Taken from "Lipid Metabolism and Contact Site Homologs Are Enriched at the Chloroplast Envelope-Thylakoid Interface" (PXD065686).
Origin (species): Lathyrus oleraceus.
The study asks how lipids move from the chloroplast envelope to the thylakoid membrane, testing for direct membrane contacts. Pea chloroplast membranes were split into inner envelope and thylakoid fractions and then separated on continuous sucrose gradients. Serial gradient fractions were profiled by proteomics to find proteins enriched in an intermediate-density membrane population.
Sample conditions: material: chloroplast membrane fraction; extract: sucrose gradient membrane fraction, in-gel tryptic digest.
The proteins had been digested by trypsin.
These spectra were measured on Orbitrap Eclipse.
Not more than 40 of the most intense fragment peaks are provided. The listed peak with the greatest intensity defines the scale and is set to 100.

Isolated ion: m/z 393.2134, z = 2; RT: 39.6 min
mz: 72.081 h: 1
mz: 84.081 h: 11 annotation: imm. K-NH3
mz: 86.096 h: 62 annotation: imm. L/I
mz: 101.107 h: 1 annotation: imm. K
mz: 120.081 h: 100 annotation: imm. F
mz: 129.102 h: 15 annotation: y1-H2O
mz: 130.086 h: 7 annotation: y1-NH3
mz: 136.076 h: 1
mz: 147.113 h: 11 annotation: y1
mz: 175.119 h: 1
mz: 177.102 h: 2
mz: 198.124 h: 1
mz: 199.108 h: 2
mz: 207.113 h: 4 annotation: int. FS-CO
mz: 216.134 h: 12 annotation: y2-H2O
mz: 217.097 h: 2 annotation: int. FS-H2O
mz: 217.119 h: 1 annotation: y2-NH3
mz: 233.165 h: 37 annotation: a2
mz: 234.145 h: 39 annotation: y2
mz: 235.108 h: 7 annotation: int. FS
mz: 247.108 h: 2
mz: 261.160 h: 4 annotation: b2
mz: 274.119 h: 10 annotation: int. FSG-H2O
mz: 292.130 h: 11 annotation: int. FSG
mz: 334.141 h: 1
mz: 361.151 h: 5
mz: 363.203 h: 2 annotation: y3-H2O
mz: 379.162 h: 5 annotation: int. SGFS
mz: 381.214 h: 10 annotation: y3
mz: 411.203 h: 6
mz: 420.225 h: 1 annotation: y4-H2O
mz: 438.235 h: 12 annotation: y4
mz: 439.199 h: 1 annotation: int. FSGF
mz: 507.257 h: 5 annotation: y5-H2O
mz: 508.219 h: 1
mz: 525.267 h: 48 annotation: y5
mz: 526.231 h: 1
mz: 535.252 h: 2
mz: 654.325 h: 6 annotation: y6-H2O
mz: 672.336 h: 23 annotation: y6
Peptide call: LFSGFSK
P(correct): 99%
Modifications: none | Cleavages seen: 6 of 6 | Protein: SRP54-type proteins GTP-binding domain-containing protein (KIW84_045153, A0A9D5ARC7) | Location: 68-74 | Species: Pisum sativum | Observed mass: 784.412 Da | Residues whose order the peaks leave open: none